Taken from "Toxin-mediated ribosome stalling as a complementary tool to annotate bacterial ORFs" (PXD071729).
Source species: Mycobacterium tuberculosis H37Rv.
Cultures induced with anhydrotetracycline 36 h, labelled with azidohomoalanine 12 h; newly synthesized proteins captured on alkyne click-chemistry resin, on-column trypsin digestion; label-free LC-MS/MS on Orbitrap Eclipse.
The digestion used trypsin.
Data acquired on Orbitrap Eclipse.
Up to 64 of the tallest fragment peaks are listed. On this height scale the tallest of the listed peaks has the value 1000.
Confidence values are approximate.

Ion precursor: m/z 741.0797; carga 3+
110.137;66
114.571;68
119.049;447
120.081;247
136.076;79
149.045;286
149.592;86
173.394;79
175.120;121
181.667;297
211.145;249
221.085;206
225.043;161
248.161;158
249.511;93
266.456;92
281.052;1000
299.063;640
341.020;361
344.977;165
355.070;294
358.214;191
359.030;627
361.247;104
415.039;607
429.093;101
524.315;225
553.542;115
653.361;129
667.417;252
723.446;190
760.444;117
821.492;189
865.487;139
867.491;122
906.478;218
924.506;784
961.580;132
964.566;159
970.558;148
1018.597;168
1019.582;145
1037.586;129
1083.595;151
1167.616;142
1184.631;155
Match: LPVPLFPGFDTLGTLEYITK
Assignment confidence: 0.99
Mods: none
Mass error: +4.1 ppm
Intensity explained: 33%
From protein: KsdD-like steroid dehydrogenase Rv0785 (Rv0785, P71838)
Species: Mycobacterium tuberculosis
Matched peaks:
110.137;66 ?
114.571;68 ?
119.049;447 ?
120.081;247 imm F
136.076;79 imm Y
149.045;286 ?
149.592;86 ?
173.394;79 ?
175.120;121 ?
181.667;297 ?
211.145;249 b2+
221.085;206 ?
225.043;161 ?
248.161;158 y2+
249.511;93 ?
266.456;92 ?
281.052;1000 ?
299.063;640 ?
341.020;361 ?
344.977;165 ?
355.070;294 ?
358.214;191 internal PLF
359.030;627 ?
361.247;104 y3+
415.039;607 ?
429.093;101 ?
524.315;225 y4+
553.542;115 ?
653.361;129 y5+
667.417;252 b6+
723.446;190 ?
760.444;117 ?
821.492;189 b8+
865.487;139 ?
867.491;122 y7+
906.478;218 y8-H2O+
924.506;784 y8+
961.580;132 ?
964.566;159 ?
970.558;148 ?
1018.597;168 ?
1019.582;145 y9-H2O+
1037.586;129 y9+
1083.595;151 b10+
1167.616;142 ?
1184.631;155 b11+